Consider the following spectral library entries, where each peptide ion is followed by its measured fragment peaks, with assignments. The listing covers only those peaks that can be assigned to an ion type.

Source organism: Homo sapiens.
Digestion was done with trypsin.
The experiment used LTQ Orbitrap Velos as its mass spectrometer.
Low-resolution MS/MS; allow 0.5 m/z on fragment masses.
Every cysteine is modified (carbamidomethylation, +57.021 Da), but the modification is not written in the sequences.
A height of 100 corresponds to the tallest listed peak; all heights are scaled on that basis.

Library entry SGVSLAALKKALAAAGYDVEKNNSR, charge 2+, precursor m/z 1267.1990
```text
490.33 ... 10 y(4)
497.14 ... 12 b(6)-18
586.24 ... 7 b(7)
618.29 ... 34 y(5)
681.16 ... 10 b(8)-18
682.23 ... 6 b(8)-18 iso1
699.33 ... 11 b(8)
700.35 ... 5 b(8) iso1
747.44 ... 12 y(6)
827.53 ... 5 b(9)
846.43 ... 100 y(7)
847.31 ... 25 y(7) iso1
937.60 ... 6 b(10)-18
944.38 ... 5 y(8)-17
955.40 ... 12 b(10)
961.40 ... 15 y(8)
1008.41 ... 11 b(11)-18
1010.37 ... 13 y(19)^2
1124.53 ... 16 y(9)
1125.33 ... 9 y(9) iso1
1139.60 ... 26 b(12)
1140.53 ... 11 b(12) iso1
1164.26 ... 9 y(10)-17
1181.45 ... 62 y(10)
1182.47 ... 37 y(10) iso1
1210.45 ... 43 b(13)
1235.31 ... 7 y(11)-17
1252.43 ... 61 y(11)
1253.43 ... 22 y(11) iso1
1258.05 ... 7 precursor-18^2
1306.52 ... 14 y(12)-17
1323.43 ... 58 y(12)
1324.42 ... 32 y(12) iso1
1352.57 ... 27 b(15)
1353.69 ... 23 b(15) iso1
1377.56 ... 9 y(13)-17
1394.44 ... 80 y(13)
1409.65 ... 12 b(16)
1490.60 ... 5 y(14)-17
1507.64 ... 48 y(14)
1508.61 ... 29 y(14) iso1
1572.65 ... 13 b(17)
1573.64 ... 8 b(17) iso1
1578.73 ... 95 y(15)
1579.71 ... 33 y(15) iso1
1687.70 ... 47 b(18)
1688.71 ... 42 b(18) iso1
1706.63 ... 48 y(16)
1707.72 ... 51 y(16) iso1
1834.96 ... 33 y(17)
1835.85 ... 20 y(17) iso1
1915.90 ... 16 b(20)
1916.83 ... 23 b(20) iso1
```
Certainty: 99%

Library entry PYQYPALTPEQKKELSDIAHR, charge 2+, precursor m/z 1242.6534
```text
383.36 ... 10 y(3)
389.11 ... 10 b(3)
496.34 ... 81 y(4)
497.39 ... 7 y(4) iso1
552.32 ... 8 b(4)
611.25 ... 8 y(5)
811.49 ... 25 y(7)
922.42 ... 13 y(8)-18
934.51 ... 22 b(8)
940.67 ... 38 y(8)
941.57 ... 9 y(8) iso1
967.23 ... 62 y(17)^2
1039.72 ... 9 y(18)-18^2
1068.27 ... 42 y(9)
1112.65 ... 8 y(19)^2
1194.10 ... 29 y(20)^2
1196.62 ... 22 y(10)
1306.62 ... 15 y(11)-18
1307.75 ... 12 y(11)-18 iso1
1324.52 ... 17 y(11)
1527.55 ... 6 b(13)-17
1532.87 ... 27 y(13)-18
1550.60 ... 100 y(13)
1551.71 ... 78 y(13) iso1
1651.71 ... 41 y(14)
1655.61 ... 6 b(14)-18
1673.92 ... 16 b(14)
1932.91 ... 45 y(17)
1933.87 ... 32 y(17) iso1
1972.12 ... 6 b(17)-17
1989.18 ... 44 b(17)
```
Certainty: 99%

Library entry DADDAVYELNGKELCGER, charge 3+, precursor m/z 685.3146
```text
302.11 ... 4 b(3)
417.05 ... 3 b(4)
474.94 ... 4 y(8)^2
488.10 ... 7 b(5)
521.20 ... 5 y(4)
531.68 ... 7 y(9)^2
569.20 ... 6 b(6)-18
570.29 ... 2 b(6)-18 iso1
587.07 ... 19 b(6)
588.35 ... 9 y(10)^2
634.33 ... 4 y(5)
646.53 ... 3 b(12)^2
653.19 ... 19 y(11)^2
734.53 ... 100 y(12)^2
750.29 ... 3 b(7)
763.35 ... 3 y(6)
784.03 ... 53 y(13)^2
819.57 ... 27 y(14)^2
877.01 ... 24 y(15)^2
934.36 ... 55 y(16)^2
992.35 ... 2 b(9)
1089.50 ... 3 b(10)-17
```
Certainty: 99%

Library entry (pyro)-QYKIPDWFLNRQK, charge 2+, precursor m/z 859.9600
```text
403.16 ... 4 b(3)
488.31 ... 6 a(4)
498.22 ... 24 b(4)-18
516.28 ... 54 b(4)
517.24 ... 7 b(4) iso1
545.21 ... 5 y(4)
546.39 ... 1 y(4) iso1
602.42 ... 7 y(9)^2
658.83 ... 12 y(10)^2
728.22 ... 31 b(6)
729.22 ... 6 b(6) iso1
805.38 ... 9 y(6)
806.54 ... 3 y(6) iso1
851.08 ... 18 precursor-18^2
973.54 ... 5 y(7)-18
974.40 ... 7 y(7)-17
991.43 ... 61 y(7)
992.46 ... 17 y(7) iso1
1061.32 ... 3 b(8)
1106.50 ... 3 y(8)
1174.38 ... 3 b(9)
1185.44 ... 10 y(9)-18
1186.49 ... 17 y(9)-17
1187.50 ... 3 y(9)-17 iso1
1203.46 ... 100 y(9)
1316.74 ... 3 y(10)
1317.59 ... 2 y(10) iso1
```
Certainty: 99%